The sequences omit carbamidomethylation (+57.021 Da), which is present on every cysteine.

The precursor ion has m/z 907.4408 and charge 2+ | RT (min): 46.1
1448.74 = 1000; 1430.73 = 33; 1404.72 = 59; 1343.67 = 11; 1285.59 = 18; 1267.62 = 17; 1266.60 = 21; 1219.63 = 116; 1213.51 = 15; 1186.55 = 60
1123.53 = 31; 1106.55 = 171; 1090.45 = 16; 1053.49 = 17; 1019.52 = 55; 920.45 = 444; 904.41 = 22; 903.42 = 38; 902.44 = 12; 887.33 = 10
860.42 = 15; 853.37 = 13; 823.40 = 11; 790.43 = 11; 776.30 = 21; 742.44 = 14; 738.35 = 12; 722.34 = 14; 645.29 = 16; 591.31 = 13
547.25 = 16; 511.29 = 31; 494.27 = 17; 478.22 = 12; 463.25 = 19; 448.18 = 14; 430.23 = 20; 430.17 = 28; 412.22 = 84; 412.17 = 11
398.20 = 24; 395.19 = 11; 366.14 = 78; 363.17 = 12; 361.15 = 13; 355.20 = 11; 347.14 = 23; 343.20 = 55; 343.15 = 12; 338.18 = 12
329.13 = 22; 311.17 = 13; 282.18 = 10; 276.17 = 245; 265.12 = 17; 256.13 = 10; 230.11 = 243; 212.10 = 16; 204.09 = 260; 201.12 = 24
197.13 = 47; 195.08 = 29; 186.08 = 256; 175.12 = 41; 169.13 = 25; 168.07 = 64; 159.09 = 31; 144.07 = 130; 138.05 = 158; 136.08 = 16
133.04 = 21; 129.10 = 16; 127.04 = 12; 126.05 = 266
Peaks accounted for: 175.12: y1+ +R, 276.17: y2+ +T, 478.22: y4+ +SD, 591.31: y5+ +L, 722.34: y6+ +M, 823.40: y7+ +T, 920.45: y8+ +P, 1019.52: y9+ +V, 1106.55: y10+ +S, 1219.63: y11+ +I, 230.11: b2+ +TQ, 343.20: b3+ +I, 430.23: b4+ +S, 902.44: y8-H2O+, 903.42: y8-NH3+, 212.10: b2-H2O+, 412.22: b4-H2O+, 511.29: b5-H2O+, 138.05: oxonium HexNAc fragment, 144.07: oxonium HexNAc fragment, 168.07: oxonium HexNAc-2H2O, 186.08: oxonium HexNAc-H2O, 204.09: oxonium HexNAc, 366.14: oxonium HexHexNAc, 1448.74: Y0+, 169.13: internal-VP-CO, 197.13: internal-VP, 201.12: internal-IS, 645.29: internal-PTMLSD
Shortlist:
1. TQISVPTMLSDTR with O-linked sugar of composition HexNAc1Hex1 (+365.132 Da) (unlocalised) (prob. 0.90)
Precursor neutral mass: 1812.867 Da

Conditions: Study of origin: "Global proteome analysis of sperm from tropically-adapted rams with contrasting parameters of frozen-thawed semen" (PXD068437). Organism of origin: Ovis aries. Digestion enzyme: trypsin. Acquired on Q Exactive Plus.